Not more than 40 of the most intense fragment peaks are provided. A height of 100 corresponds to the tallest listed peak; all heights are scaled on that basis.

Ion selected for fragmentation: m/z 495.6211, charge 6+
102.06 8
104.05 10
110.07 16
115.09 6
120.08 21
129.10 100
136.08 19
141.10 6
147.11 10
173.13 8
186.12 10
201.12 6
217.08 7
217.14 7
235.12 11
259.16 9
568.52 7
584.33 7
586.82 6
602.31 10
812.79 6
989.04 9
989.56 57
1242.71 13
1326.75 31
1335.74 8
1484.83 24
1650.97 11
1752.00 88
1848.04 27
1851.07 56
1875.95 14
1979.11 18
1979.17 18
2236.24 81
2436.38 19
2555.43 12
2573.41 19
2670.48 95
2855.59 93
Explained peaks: 1650.97 y15, 1752.00 y16 +T, 1851.07 y17 +V, 1979.17 y18 +K, 2236.24 y20 +PC(cam), 2436.38 y22 +TV, 812.79 y22^3, 2573.41 y23 +H, 2670.48 y24 +P, 1335.74 y24^2, 2855.59 y26 +GK, 2555.43 y23-H2O, 1326.75 y24-H2O^2, 141.10 b3-H2O^2, 1484.83 precursor^2, 173.13 internal TV-CO, 186.12 internal GK, 201.12 internal TV, 235.12 internal PH, 110.07 immonium H
Best candidate: IGKPHTVPC(cam)KVTGRC(cam)GSVLVRLIPAPR
Reliability: 0.90
Elemental formula: C130H226N42O33S2 | Calculated monoisotopic mass: 2967.6739 Da | Share of listed intensity explained: 63% | Bonds covered: 9 of 26 | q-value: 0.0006 | Protein match: Small ribosomal subunit protein uS5 (Rps2, P25444) | Protein positions: 174-200 | Organism: Mus musculus | Order not fixed by the main ion series: G2-K3, T6-V7, P8-C9, G13-R27

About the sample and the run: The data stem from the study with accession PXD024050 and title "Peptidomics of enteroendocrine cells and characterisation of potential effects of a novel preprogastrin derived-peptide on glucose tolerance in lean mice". organism=Mus musculus. Protease for the digest: trypsin. Tandem mass spectra were obtained on Q Exactive.